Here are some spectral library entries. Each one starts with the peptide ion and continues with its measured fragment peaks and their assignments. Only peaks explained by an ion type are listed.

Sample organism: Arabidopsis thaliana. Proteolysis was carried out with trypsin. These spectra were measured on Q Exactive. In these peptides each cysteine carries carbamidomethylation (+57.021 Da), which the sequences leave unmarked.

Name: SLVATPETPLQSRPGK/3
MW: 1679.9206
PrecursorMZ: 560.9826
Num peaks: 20
328.151 20 internal-TPE
441.763 13 y8^2
483.283 5 y9-18^2
492.290 16 y9^2
544.323 10 y5
596.332 17 y11-18^2
605.332 91 y11^2
646.849 9 y12-18^2
655.857 27 y12^2
672.384 12 y6
682.375 11 b13-17^2
691.379 7 y13^2
731.899 9 y14-18^2
740.904 7 y14^2
785.468 9 y7
865.494 3 y8-17
882.518 100 y8
983.567 33 y9
1112.607 19 y10
1209.667 39 y11
Match probability: 0.99

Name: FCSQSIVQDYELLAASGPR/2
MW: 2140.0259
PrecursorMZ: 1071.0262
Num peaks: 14
416.229 4 y4
487.265 4 y5
558.296 4 y6
610.231 4 b5
671.386 4 y7
784.471 4 y8
913.507 6 y9
1076.575 11 y10
1191.600 29 y11
1301.656 16 y12-18
1319.659 61 y12
1418.728 100 y13
1531.818 17 y14
1618.851 44 y15
Match probability: 0.99